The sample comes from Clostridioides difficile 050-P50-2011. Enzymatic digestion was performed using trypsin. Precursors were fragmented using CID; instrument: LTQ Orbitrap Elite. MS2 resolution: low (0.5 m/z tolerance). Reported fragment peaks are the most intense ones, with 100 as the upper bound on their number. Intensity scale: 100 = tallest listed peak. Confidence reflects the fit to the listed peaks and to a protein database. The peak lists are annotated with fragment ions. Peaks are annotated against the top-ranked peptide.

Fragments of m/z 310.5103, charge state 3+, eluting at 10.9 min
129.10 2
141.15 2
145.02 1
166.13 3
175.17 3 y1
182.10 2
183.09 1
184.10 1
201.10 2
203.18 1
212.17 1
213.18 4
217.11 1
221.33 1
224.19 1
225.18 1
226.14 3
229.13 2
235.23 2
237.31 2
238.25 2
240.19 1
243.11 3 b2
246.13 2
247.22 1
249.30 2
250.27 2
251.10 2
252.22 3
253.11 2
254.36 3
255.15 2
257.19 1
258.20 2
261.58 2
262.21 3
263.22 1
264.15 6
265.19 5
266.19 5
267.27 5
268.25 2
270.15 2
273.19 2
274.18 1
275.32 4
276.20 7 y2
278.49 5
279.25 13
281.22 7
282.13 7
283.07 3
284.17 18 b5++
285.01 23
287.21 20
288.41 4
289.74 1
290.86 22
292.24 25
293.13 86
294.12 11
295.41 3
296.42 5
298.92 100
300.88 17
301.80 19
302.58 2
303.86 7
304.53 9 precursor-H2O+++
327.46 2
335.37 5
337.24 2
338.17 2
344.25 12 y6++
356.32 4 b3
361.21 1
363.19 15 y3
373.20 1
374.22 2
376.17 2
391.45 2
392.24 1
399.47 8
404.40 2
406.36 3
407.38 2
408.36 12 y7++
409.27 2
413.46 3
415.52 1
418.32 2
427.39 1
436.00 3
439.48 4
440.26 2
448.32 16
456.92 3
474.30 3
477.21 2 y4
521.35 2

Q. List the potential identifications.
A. NKLPNSTR
Match confidence: confident, 99%

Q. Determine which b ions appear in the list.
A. b2, b3 and b5.

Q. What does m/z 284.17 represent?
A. Ion: b5++. m/z: 284.17. Corresponds to the first 5 residues (NKLPN), charge 2+.

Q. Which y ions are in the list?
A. y1, y2, y3, y4, y6 and y7.

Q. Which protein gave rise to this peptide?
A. Cell wall protein V (cwpV, B6EFG6), residues 223 to 230 (not unique: other genes encoding it, 4).